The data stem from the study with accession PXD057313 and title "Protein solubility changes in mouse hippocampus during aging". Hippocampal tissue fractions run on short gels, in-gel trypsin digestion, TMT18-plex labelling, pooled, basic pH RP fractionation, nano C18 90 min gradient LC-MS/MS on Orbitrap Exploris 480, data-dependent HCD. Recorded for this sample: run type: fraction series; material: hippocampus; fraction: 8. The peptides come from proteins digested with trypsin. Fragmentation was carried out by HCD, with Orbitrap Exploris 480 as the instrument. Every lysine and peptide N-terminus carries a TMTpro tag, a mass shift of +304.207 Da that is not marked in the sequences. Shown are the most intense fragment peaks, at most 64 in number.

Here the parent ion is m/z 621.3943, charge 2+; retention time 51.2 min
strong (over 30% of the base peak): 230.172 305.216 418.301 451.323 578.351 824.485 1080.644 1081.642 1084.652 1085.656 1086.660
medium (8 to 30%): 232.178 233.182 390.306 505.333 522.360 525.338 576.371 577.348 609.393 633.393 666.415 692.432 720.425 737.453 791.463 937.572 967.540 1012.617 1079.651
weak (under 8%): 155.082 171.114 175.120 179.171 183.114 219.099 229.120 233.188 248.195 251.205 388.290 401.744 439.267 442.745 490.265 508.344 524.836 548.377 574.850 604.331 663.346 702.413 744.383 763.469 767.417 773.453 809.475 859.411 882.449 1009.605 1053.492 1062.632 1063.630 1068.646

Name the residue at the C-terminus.
K, lysine.

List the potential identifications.
LSAGSAK
Confidence: 0.99
Runners-up: none in contention

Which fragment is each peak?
{"tag ion": 305.22, "a1": 390.31, "b1": 418.30, "y1": 451.32, "b2": 505.33, "y2": 522.36, "a3": 548.38, "b3": 576.37, "y3": 609.39, "b4": 633.39, "y4": 666.42, "a5": 692.43, "b5-H2O": 702.41, "b5": 720.43, "y5": 737.45, "a6": 763.47, "b6-H2O": 773.45, "b6": 791.46, "y6": 824.49}

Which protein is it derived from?
Microtubule-associated serine/threonine-protein kinase 4 (Mast4, Q811L6), residues 2222 to 2228.

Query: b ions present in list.
b1, b2, b3, b4, b5 and b6.